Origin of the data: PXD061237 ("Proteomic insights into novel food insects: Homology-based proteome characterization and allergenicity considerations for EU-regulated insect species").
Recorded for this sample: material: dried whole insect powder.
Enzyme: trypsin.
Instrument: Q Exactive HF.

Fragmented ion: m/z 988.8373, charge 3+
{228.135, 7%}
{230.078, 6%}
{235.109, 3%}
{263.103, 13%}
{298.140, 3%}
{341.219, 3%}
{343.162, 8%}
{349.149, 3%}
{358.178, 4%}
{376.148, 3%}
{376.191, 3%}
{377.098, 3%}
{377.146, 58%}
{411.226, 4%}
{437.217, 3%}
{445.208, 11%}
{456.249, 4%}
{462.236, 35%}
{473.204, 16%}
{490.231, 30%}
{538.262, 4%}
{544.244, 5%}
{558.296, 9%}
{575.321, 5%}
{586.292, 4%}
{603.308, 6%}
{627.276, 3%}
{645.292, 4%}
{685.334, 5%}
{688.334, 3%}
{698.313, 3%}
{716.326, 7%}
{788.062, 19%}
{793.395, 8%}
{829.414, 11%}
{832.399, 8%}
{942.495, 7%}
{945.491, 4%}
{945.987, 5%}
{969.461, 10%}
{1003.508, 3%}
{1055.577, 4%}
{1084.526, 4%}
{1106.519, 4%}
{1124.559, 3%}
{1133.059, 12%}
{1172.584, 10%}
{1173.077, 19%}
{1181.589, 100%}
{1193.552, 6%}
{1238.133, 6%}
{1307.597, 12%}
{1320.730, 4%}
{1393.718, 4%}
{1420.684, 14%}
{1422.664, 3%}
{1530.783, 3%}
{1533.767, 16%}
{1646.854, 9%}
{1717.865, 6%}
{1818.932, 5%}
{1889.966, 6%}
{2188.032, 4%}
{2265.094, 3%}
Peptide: FDNIIPPYDATAILLNSHHFFTFDR - secure
Molecular formula: C140H198N34O38
Theoretical neutral mass: 2963.4606 Da
Precursor error: +9.9 ppm
Share of listed intensity explained: 80%
From protein: Apolipophorins (Q9U943)
Observed mass: 2963.490 Da
Order not shown by the fragments: F1-D2, Y8-D9, F23-R25
Ion assignments: int NI at 228.135, int DN at 230.078, a2 at 235.109, b2 at 263.103, int NII at 341.219, int DNI at 343.162, a3 at 349.149, int PPY at 358.178, int PYD at 376.148, b3 at 377.146, y3 at 437.217, int DNII at 456.249, a4 at 462.236, b4-NH3 at 473.204, b4 at 490.231, y4 at 538.262, int PPYDA at 544.244, a5 at 575.321, b5-NH3 at 586.292, b5 at 603.308, y10-H2O^2+ at 645.292, y5 at 685.334, y6 at 832.399, y16^2+ at 945.491, y16^2+ isotope at 945.987, y7 at 969.461, y18^2+ at 1084.526, y8 at 1106.519, y19-NH3^2+ at 1124.559, y19^2+ at 1133.059, y20-H2O^2+ at 1172.584, y20-NH3^2+ at 1173.077, y20^2+ at 1181.589, y9 at 1193.552, y21^2+ at 1238.133, y10 at 1307.597, y11 at 1420.684, y12 at 1533.767, y13 at 1646.854, y14 at 1717.865, y15 at 1818.932, y16 at 1889.966, y19 at 2265.094